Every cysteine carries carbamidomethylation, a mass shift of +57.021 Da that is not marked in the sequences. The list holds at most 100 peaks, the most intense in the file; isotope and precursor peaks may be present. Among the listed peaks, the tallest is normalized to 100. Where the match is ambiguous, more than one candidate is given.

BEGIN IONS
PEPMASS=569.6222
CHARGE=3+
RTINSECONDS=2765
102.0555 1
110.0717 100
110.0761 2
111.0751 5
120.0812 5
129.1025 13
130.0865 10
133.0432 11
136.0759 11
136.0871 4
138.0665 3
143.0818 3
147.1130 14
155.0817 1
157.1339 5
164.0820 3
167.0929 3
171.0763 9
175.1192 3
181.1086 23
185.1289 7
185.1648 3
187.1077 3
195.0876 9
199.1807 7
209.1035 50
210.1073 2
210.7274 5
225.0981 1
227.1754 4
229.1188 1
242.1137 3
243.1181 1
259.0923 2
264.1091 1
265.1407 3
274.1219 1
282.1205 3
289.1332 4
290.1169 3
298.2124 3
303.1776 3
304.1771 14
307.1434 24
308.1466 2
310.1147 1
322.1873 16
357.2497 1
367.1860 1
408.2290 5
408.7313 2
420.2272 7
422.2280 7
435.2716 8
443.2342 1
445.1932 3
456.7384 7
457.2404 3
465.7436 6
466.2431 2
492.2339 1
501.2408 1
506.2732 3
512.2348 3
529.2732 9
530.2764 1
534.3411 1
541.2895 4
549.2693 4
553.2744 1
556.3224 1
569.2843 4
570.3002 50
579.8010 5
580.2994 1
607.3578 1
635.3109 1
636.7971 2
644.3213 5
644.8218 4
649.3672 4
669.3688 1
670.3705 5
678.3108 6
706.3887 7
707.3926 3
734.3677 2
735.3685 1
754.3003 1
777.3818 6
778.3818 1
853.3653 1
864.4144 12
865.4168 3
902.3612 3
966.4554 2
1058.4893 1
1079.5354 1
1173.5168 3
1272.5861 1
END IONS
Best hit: HAIIVDGHSVEELCK (prob. 0.99)
Chemical formula: C73H119N21O24S; Calculated mass: 1705.8458 Da; Matched intensity: 74%; Cleavages seen: 13 of 14; Protein match: Transketolase (TKT, P29401); Location: 212-226; Peptide ends: one end was not made by the enzyme; Order not shown by the fragments: H1-A2
Peaks accounted for: {"147.1130": "y1", "307.1434": "y2", "420.2272": "y3", "549.2693": "y4", "678.3108": "y5", "777.3818": "y6", "864.4144": "y7", "501.2408": "y8^2", "1058.4893": "y9", "1173.5168": "y10", "1272.5861": "y11", "636.7971": "y11^2", "209.1035": "b2", "322.1873": "b3", "435.2716": "b4", "534.3411": "b5", "649.3672": "b6", "706.3887": "b7", "422.2280": "b8^2", "465.7436": "b9^2", "579.8010": "b11^2", "644.3213": "b12^2", "129.1025": "y1-18", "130.0865": "y1-17", "289.1332": "y2-18", "290.1169": "y2-17", "492.2339": "y8-18^2", "304.1771": "b3-18", "456.7384": "b9-18^2", "506.2732": "b10-18^2", "635.3109": "b12-18^2", "181.1086": "a2", "157.1339": "int(AI-28)", "167.0929": "int(GH-28)", "185.1289": "int(AI)", "187.1077": "int(SV)", "195.0876": "int(GH)", "199.1807": "int(II-28)", "225.0981": "int(HS)", "227.1754": "int(II)", "229.1188": "int(VE)", "259.0923": "int(EE)", "264.1091": "int(GHS-18)", "274.1219": "int(LC)", "282.1205": "int(GHS)", "298.2124": "int(AII)", "310.1147": "int(DGH)", "445.1932": "int(SVEE)", "102.0555": "imm(E)", "110.0717": "imm(H)", "133.0432": "imm(C(cam))", "111.0751": "imm(H)+i", "210.1073": "b2+i", "308.1466": "y2+i", "457.2404": "b9-18^2+i", "466.2431": "b9^2+i", "580.2994": "b11^2+i", "644.8218": "b12^2+i", "707.3926": "b7+i", "778.3818": "y6+i", "865.4168": "y7+i"}

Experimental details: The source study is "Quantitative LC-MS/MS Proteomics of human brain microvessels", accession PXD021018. The sample is from Homo sapiens. Conditions of this sample: material: brain microvessels; extract: tryptic peptides (FASP). Enzyme used for proteolysis: trypsin. Instrument: Q Exactive HF; fragmentation: HCD.